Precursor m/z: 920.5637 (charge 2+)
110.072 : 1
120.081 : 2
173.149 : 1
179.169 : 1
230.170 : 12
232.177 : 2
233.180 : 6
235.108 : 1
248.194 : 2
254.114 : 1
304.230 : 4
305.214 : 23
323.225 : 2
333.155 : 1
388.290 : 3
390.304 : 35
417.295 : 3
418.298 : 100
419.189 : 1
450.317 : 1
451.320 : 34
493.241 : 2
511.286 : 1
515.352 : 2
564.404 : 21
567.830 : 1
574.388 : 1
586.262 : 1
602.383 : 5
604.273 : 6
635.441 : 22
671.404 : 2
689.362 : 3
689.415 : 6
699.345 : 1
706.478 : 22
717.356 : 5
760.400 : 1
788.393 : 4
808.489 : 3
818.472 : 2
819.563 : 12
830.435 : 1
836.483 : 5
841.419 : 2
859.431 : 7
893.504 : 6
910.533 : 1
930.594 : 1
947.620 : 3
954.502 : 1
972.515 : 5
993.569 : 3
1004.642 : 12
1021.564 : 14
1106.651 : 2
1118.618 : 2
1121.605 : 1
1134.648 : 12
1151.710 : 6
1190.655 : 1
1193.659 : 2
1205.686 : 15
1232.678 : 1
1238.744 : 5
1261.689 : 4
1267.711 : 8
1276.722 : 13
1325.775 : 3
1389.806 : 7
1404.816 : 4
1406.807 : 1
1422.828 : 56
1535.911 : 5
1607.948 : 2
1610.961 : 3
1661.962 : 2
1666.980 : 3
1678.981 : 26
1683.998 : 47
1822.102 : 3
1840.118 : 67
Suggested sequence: [TMTpro]-LPSSFGQLAALK[TMTpro]
How sure: 99%
Lower-ranked matches: none
Mods: a TMTpro tag on the N-terminus and a TMTpro tag on K12 | Formula: C73[13C]14H144N16[15N]4O22 | Share of listed intensity explained: 74% | Bonds covered: 11 of 11 | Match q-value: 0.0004 | Organism: Python bivittatus | Measured neutral mass: 1839.113 Da
Annotation:
  451.320 y1 +K[TMTpro]
  564.404 y2 +L
  635.441 y3 +A
  706.478 y4 +A
  819.563 y5 +L
  947.620 y6 +Q
  1004.642 y7 +G
  1151.710 y8 +F
  1238.744 y9 +S
  1325.775 y10 +S
  1422.828 y11 +P
  418.298 b1 +[TMTpro]-L
  515.352 b2 +P
  602.383 b3 +S
  689.415 b4 +S
  836.483 b5 +F
  893.504 b6 +G
  1021.564 b7 +Q
  1134.648 b8 +L
  1205.686 b9 +A
  1276.722 b10 +A
  1389.806 b11 +L
  930.594 y6-NH3
  1404.816 y11-H2O
  671.404 b4-H2O
  818.472 b5-H2O
  390.304 a1
  574.388 a3
  808.489 a5
  993.569 a7
  1106.651 a8
  1840.118 parent
  235.108 int. SF
  333.155 int. FGQ
  419.189 int. PSSF
  604.273 int. PSSFGQ
  120.081 immonium F
  305.214 tag ion

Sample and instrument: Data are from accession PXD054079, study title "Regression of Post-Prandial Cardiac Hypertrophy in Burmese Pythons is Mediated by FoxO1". The biological source of the sample is Python bivittatus. Sample conditions: material: heart ventricle tissue; mixed: pooled feeding timepoints (TMT multiplex). The proteins were cleaved with trypsin. The spectra were recorded on Q Exactive HF-X. These are deconvoluted peaks, so an ion of higher charge, the precursor included, can appear at its 1+ m/z.